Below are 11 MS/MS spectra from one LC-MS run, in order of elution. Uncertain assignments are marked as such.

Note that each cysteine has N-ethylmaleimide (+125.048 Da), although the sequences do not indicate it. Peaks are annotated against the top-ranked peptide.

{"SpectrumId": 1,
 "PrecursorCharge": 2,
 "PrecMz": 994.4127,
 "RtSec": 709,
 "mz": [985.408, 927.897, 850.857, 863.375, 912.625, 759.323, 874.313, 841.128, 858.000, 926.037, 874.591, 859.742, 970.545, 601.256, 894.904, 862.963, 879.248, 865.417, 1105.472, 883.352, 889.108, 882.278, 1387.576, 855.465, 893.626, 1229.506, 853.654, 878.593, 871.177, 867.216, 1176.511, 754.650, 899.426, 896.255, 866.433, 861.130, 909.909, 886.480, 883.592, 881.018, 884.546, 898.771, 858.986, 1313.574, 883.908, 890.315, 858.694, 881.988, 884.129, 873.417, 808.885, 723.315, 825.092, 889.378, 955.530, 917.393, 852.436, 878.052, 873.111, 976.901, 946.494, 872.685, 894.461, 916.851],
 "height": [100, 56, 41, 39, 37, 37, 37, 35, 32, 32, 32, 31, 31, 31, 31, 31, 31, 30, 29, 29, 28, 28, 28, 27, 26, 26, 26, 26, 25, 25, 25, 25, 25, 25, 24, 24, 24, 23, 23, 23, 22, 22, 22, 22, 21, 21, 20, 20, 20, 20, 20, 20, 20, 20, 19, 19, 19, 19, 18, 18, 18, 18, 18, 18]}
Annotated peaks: 601.256 [y5], 759.323 [y7], 917.393 [y9], 1105.472 [y11], 1176.511 [y12], 1313.574 [y13], 850.857 [y17^2], 883.352 [b9], 1229.506 [b13], 1387.576 [b15], 863.375 [b18^2], 927.897 [b19^2], 985.408 [precursor-18^2]
Best match: ASESANDHASTSAGTSK(+8.01)DED
Reliability: 0.90

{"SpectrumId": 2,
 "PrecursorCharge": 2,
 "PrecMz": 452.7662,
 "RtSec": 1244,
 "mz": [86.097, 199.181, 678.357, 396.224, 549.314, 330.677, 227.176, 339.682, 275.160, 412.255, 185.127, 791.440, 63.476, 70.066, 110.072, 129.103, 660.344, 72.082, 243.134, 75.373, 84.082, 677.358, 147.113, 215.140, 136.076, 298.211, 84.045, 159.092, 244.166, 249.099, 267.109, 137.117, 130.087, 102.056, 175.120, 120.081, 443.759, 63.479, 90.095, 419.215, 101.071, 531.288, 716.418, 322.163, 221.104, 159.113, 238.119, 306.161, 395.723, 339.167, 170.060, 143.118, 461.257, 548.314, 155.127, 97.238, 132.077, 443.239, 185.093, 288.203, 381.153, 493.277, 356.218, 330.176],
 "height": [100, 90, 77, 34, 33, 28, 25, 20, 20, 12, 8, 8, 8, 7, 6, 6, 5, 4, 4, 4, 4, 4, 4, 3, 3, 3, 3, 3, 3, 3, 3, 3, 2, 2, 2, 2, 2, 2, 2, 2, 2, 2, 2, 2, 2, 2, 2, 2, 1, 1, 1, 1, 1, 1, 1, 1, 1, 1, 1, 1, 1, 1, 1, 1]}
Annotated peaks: 185.127 [y1], 298.211 [y2], 412.255 [y3], 549.314 [y4], 275.160 [y4^2], 678.357 [y5], 339.682 [y5^2], 791.440 [y6], 396.224 [y6^2], 227.176 [b2], 356.218 [b3], 493.277 [b4], 660.344 [y5-18], 330.677 [y5-18^2], 199.181 [a2], 443.759 [precursor-18^2], 215.140 [internal IE-28], 243.134 [internal IE], 249.099 [internal EH-18], 267.109 [internal EH], 381.153 [internal EHN], 84.045 [imm. E-18], 86.097 [imm. L/I], 102.056 [imm. E], 110.072 [imm. H]
Best match: LIEHNIR(+10.01)
Reliability: 0.99

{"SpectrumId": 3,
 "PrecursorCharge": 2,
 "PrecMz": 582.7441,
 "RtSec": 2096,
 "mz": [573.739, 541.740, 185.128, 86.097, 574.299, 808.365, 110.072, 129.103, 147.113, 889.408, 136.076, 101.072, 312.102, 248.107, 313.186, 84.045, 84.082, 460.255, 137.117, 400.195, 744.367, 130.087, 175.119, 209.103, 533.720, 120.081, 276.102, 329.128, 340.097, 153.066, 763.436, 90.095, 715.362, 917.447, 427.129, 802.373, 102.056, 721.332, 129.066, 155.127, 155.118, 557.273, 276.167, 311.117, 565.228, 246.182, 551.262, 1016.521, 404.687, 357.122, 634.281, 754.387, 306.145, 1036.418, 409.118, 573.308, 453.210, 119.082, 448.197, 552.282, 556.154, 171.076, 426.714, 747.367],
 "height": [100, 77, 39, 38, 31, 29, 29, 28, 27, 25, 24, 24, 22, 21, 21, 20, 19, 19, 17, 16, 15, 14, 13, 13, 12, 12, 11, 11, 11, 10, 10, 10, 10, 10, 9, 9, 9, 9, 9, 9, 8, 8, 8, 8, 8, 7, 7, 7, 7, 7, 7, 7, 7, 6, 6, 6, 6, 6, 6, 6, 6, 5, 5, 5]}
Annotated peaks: 185.128 [y1], 313.186 [y2], 460.255 [y3], 574.299 [y4], 721.332 [y5], 808.365 [y6], 404.687 [y6^2], 1036.418 [y7], 357.122 [b2], 557.273 [y4-17], 744.367 [y6-64], 340.097 [b2-17], 427.129 [b3-17], 101.072 [a1], 329.128 [a2], 573.739 [precursor-18^2], 84.045 [imm. Q-17], 120.081 [imm. F]
Best match: QCSM(+15.99)NFQR(+10.01)
Reliability: 0.99

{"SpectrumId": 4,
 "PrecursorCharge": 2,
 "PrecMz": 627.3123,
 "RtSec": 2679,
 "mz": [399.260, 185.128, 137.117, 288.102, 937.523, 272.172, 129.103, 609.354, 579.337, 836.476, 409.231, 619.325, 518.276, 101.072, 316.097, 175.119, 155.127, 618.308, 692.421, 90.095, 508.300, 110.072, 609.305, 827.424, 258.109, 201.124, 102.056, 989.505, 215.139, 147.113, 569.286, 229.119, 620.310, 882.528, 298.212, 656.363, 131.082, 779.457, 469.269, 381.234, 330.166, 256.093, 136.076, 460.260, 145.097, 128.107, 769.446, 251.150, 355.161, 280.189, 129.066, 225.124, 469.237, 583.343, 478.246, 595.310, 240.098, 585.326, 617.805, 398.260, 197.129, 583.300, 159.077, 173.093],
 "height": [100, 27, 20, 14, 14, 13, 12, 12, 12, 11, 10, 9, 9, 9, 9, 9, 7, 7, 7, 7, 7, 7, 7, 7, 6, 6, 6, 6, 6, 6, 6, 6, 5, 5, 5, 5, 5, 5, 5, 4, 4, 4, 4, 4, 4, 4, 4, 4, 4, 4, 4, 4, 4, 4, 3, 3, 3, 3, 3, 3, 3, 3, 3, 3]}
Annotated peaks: 175.119 [y1], 272.172 [y2], 409.231 [y3], 508.300 [y4], 579.337 [y5], 692.421 [y6], 779.457 [y7], 836.476 [y8], 937.523 [y9], 469.269 [y9^2], 316.097 [b2], 460.260 [y9-18^2], 288.102 [a2], 617.805 [precursor-18^2], 110.072 [imm. H], 618.308 [precursor-18^2 iso1]
Best match: SCTGSLAVHPR as its M+1 isotope
Reliability: 0.99

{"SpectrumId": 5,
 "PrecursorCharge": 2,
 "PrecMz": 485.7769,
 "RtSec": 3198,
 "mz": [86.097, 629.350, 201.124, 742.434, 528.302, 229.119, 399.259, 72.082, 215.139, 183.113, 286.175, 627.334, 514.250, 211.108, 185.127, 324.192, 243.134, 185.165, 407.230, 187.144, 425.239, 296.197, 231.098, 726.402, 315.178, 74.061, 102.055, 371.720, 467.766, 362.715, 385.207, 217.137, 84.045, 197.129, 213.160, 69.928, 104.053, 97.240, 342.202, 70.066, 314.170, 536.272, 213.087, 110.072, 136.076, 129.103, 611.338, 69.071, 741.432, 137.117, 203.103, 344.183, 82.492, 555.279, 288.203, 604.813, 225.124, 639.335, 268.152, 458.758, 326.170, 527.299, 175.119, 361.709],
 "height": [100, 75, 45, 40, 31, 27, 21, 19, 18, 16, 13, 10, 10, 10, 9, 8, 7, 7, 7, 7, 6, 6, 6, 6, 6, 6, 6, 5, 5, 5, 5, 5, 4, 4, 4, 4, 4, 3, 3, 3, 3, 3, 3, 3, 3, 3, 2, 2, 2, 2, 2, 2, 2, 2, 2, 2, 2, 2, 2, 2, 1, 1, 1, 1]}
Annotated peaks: 185.127 [y1], 286.175 [y2], 399.259 [y3], 528.302 [y4], 629.350 [y5], 315.178 [y5^2], 742.434 [y6], 371.720 [y6^2], 229.119 [b2], 342.202 [b3], 611.338 [y5-18], 362.715 [y6-18^2], 211.108 [b2-18], 324.192 [b3-18], 425.239 [b4-18], 102.055 [a1], 201.124 [a2], 185.165 [internal VI-28], 187.144 [internal IT-28], 197.129 [internal IT-18], 203.103 [internal TE-28], 213.087 [internal TE-18], 213.160 [internal VI], 215.139 [internal IT], 225.124 [internal EI-18], 231.098 [internal TE], 243.134 [internal EI], 326.170 [internal ITE-18], 344.183 [internal ITE], 72.082 [imm. V], 74.061 [imm. T], 84.045 [imm. E-18], 86.097 [imm. L/I]
Best match: EVITEITR(+10.01)
Reliability: 0.99

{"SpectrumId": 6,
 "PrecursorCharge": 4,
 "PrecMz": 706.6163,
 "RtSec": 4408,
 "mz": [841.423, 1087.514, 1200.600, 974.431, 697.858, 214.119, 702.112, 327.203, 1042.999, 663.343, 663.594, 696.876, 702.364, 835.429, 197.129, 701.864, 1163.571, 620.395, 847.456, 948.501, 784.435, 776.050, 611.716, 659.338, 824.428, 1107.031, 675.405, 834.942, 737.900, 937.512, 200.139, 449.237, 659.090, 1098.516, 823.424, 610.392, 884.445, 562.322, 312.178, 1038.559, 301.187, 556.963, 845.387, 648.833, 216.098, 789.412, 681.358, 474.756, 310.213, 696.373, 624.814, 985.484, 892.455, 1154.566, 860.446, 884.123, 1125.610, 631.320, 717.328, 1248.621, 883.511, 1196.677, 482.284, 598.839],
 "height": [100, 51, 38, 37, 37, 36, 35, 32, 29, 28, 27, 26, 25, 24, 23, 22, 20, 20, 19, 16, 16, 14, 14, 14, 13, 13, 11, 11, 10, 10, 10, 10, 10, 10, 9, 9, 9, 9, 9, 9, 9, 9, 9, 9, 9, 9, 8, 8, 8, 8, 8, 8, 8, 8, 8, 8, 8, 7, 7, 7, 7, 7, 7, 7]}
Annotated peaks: 312.178 [y2], 449.237 [y3], 562.322 [y4], 675.405 [y5], 847.456 [y7], 948.501 [y8], 474.756 [y8^2], 1248.621 [y10], 624.814 [y10^2], 681.358 [y11^2], 737.900 [y12^2], 834.942 [y14^2], 556.963 [y14^3], 892.455 [y15^2], 985.484 [y17^2], 1042.999 [y18^2], 1107.031 [y19^2], 1163.571 [y20^2], 776.050 [y20^3], 841.423 [y22^3], 631.320 [y22^4], 884.123 [y23^3], 663.343 [y23^4], 301.187 [b3], 610.392 [b6], 1154.566 [b11], 659.338 [b18^3], 1098.516 [y19-17^2], 860.446 [b16-18^2], 701.864 [precursor-18^4], 702.112 [precursor-17^4], 197.129 [internal PV], 200.139 [internal AK], 310.213 [internal PVI], 663.594 [y23^4 iso1], 702.364 [precursor-17^4 iso1]
Best match: TAKPVIQDDADGHLIYHTGDILHHR as its M+1 isotope
Reliability: 0.99

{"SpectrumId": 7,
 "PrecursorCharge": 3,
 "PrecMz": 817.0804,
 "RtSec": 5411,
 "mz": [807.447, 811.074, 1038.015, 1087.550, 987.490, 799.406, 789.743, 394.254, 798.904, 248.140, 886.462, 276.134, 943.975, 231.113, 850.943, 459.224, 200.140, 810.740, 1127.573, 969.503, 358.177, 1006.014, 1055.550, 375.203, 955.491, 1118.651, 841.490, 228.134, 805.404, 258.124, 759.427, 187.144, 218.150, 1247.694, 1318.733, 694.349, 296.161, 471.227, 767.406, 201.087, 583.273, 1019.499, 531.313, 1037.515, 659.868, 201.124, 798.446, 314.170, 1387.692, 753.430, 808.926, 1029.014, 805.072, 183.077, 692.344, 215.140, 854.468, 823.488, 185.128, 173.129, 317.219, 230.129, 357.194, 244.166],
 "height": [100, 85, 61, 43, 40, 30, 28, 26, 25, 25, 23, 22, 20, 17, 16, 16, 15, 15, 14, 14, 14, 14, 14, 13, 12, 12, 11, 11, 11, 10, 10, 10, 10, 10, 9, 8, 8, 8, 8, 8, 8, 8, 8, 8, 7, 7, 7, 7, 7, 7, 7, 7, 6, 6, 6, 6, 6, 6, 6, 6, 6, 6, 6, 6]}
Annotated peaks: 394.254 [y4], 531.313 [y5], 759.427 [y7], 850.943 [y15^2], 886.462 [y16^2], 943.975 [y17^2], 987.490 [y18^2], 1038.015 [y19^2], 692.344 [y19^3], 1087.550 [y20^2], 276.134 [b2], 375.203 [b3], 955.491 [y18-64^2], 1006.014 [y19-64^2], 1029.014 [y19-18^2], 1055.550 [y20-64^2], 258.124 [b2-18], 357.194 [b3-18], 358.177 [b3-17], 459.224 [b4-17], 248.140 [a2], 811.074 [precursor-18^3], 173.129 [internal VT-28], 187.144 [internal TI-28], 201.124 [internal VT], 215.140 [internal TI], 296.161 [internal R(+10.01)E]
Best match: QFVTSDAGTIM(+15.99)R(+10.01)ELDVEHPAAK(+8.01)
Reliability: 0.90

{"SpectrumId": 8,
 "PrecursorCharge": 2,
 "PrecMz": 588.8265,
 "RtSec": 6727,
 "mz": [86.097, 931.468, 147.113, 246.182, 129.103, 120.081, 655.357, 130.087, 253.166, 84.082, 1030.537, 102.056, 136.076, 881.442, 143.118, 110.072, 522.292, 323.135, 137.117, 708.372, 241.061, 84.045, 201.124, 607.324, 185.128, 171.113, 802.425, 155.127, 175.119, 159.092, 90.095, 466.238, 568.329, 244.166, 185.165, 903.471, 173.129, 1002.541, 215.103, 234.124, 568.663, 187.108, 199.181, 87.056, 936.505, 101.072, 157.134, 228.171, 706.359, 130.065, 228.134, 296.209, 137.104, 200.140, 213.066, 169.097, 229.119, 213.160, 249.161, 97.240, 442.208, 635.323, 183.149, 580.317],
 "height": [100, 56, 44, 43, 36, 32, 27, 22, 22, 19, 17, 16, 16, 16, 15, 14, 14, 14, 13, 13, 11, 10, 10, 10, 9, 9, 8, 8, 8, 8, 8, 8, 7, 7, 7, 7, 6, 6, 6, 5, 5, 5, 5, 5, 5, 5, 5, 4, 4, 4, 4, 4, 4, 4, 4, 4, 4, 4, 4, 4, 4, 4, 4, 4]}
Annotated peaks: 147.113 [y1], 246.182 [y2], 522.292 [y4], 881.442 [y7], 296.209 [b2], 655.357 [b5], 802.425 [b6], 931.468 [b7], 466.238 [b7^2], 1030.537 [b8], 129.103 [y1-18], 130.087 [y1-17], 228.171 [y2-18], 903.471 [a7], 1002.541 [a8], 580.317 [precursor-17^2], 201.124 [internal EV-28], 229.119 [internal EV], 84.045 [imm. E-18], 84.082 [imm. K-17], 86.097 [imm. L/I], 102.056 [imm. E], 120.081 [imm. F]
Best match: (+26.02)-LRPFDFEVK
Reliability: 0.75

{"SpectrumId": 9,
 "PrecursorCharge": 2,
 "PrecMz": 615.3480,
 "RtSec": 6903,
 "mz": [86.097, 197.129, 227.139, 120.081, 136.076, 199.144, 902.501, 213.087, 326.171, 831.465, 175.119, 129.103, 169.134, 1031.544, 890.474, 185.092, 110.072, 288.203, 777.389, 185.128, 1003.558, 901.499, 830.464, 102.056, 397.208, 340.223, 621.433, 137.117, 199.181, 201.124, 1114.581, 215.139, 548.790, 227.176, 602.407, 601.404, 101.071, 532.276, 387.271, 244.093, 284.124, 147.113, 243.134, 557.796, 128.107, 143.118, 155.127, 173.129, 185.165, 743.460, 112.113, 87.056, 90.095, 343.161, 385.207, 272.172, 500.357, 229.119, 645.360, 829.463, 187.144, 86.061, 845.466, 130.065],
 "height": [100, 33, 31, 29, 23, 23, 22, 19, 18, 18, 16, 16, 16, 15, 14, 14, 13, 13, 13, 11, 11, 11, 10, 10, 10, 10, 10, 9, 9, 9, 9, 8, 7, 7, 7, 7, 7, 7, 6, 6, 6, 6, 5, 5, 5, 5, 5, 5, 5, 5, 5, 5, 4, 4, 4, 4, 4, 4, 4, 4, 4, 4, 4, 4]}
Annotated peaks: 175.119 [y1], 288.203 [y2], 777.389 [y6], 890.474 [y7], 1003.558 [y8], 227.139 [b2], 340.223 [b3], 86.061 [a1], 199.144 [a2], 326.171 [internal PDI], 86.097 [imm. L/I], 87.056 [imm. N], 136.076 [imm. Y]
Best match: (+42.01)-AIILYNPDIR
Reliability: 0.80

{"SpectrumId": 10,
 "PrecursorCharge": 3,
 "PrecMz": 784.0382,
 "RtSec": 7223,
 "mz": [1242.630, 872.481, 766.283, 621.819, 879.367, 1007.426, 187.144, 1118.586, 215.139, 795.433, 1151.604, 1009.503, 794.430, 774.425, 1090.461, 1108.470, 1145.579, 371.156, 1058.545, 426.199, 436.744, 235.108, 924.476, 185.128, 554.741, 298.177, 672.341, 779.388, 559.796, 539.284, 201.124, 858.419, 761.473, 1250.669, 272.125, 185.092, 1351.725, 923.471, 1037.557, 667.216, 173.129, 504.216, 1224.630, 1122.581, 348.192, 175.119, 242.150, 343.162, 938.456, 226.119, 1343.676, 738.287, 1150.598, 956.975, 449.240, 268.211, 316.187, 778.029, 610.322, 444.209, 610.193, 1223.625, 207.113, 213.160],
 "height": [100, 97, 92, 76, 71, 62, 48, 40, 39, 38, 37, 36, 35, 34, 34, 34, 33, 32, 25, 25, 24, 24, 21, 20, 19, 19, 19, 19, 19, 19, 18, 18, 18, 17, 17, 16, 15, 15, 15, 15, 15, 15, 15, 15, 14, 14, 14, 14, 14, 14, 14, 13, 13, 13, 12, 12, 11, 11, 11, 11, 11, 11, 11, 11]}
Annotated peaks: 268.211 [y2], 872.481 [y7], 436.744 [y7^2], 1058.545 [y9], 1145.579 [y10], 1242.630 [y11], 621.819 [y11^2], 1343.676 [y12], 672.341 [y12^2], 610.193 [b4], 667.216 [b5], 766.283 [b6], 879.367 [b7], 1007.426 [b8], 504.216 [b8^2], 1108.470 [b9], 554.741 [b9^2], 1224.630 [y11-18], 1090.461 [b9-18], 738.287 [a6], 778.029 [precursor-18^3], 185.092 [internal PS], 187.144 [internal TI-28], 213.160 [internal VL], 215.139 [internal TI], 226.119 [internal PQ], 242.150 [internal LQ], 272.125 [internal DGV], 343.162 [internal TPSG], 371.156 [internal PSGE]
Best match: CEHDGVLQTPSGEPQFMTIK(+8.01)
Reliability: 0.99

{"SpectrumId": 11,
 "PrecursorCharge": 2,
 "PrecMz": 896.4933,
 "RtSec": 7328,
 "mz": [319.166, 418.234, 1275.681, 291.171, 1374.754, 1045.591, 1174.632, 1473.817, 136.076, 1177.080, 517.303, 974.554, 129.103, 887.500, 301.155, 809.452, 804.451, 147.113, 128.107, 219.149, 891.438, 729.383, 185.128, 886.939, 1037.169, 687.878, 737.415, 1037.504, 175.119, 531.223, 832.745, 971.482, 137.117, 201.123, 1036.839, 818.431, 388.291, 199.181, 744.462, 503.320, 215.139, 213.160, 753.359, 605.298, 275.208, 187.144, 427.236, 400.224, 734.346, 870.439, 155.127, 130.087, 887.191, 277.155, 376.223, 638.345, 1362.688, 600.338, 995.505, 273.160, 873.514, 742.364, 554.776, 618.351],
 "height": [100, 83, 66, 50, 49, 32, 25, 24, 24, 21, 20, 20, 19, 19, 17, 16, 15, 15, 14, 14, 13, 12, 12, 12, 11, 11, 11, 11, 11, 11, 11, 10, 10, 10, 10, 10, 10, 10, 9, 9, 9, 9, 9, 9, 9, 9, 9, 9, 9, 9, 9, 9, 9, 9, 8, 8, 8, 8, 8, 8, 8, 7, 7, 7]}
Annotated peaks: 147.113 [y1], 275.208 [y2], 388.291 [y3], 503.320 [y4], 744.462 [y6], 974.554 [y8], 1045.591 [y9], 1174.632 [y10], 1275.681 [y11], 638.345 [y11^2], 1374.754 [y12], 687.878 [y12^2], 1473.817 [y13], 737.415 [y13^2], 319.166 [b2], 418.234 [b3], 517.303 [b4], 618.351 [b5], 818.431 [b7], 129.103 [y1-18], 130.087 [y1-17], 301.155 [b2-18], 400.224 [b3-18], 600.338 [b5-18], 729.383 [b6-18], 128.107 [a1], 291.171 [a2], 201.123 [internal VT], 136.076 [imm. Y]
Best match: (+42.01)-LYVVTEATEQIDLKK
Reliability: 0.75

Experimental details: Sample: Drosophila melanogaster. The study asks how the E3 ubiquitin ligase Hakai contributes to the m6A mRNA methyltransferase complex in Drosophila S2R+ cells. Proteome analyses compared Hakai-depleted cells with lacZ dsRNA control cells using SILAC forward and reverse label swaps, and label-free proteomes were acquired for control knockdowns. Conditions of this sample: strain: S2R+; material: cells; silac mix: Hakai knockdown (heavy) vs lacZ control knockdown (light), forward. Proteins were cut into peptides with trypsin. Spectra were acquired by HCD fragmentation; the instrument was Q Exactive Plus.